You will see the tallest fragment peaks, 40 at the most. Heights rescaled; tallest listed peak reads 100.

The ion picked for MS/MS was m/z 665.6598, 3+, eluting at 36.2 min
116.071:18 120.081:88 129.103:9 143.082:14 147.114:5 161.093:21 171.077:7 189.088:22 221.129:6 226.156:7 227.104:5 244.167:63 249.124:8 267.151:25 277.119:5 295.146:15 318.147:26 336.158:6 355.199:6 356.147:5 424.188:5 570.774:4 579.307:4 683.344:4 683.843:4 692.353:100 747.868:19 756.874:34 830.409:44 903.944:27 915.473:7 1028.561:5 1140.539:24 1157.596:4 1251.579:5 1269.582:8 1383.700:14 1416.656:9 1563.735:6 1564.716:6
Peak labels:
mz,ion
147.114,y1
244.167,y2
915.473,y7
1028.561,y8
1157.596,y9
579.307,y9^2
1383.700,y11
692.353,y11^2
756.874,y12^2
830.409,y13^2
903.944,y14^2
189.088,b2
336.158,b3
129.103,y1-H2O
226.156,y2-H2O
355.199,y3-H2O
683.344,y11-H2O^2
683.843,y11-NH3^2
747.868,y12-H2O^2
171.077,b2-H2O
318.147,b3-H2O
161.093,a2
221.129,internal TF-CO
227.104,internal EP
249.124,internal TF
267.151,internal FF-CO
277.119,internal FE
295.146,internal FF
356.147,internal EPE
424.188,internal FFE
120.081,immonium F
Best hit: STFFEPEELWREAEPK, probability 0.99
Modified residues: none
Calculated monoisotopic mass: 1993.9422 Da
Mass error: +7.7 ppm
Cleavages seen: 9 of 15
Organism: Acididesulfobacillus acetoxydans
Precursor neutral mass: 1993.958 Da
Residues whose order the peaks leave open: S1-T2, P6-E7, W10-E14

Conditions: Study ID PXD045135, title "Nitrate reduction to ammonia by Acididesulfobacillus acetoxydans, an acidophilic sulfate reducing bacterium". The sample is from Acididesulfobacillus acetoxydans. Experimental condition: strain: DSM 29876; material: cells; medium: anoxic basal medium with glycerol and yeast extract; time: mid-exponential phase; treatment: sulfate as electron acceptor (20 mM sulfate). The proteins had been digested by trypsin. Spectra were recorded on Orbitrap Exploris 480 using HCD fragmentation.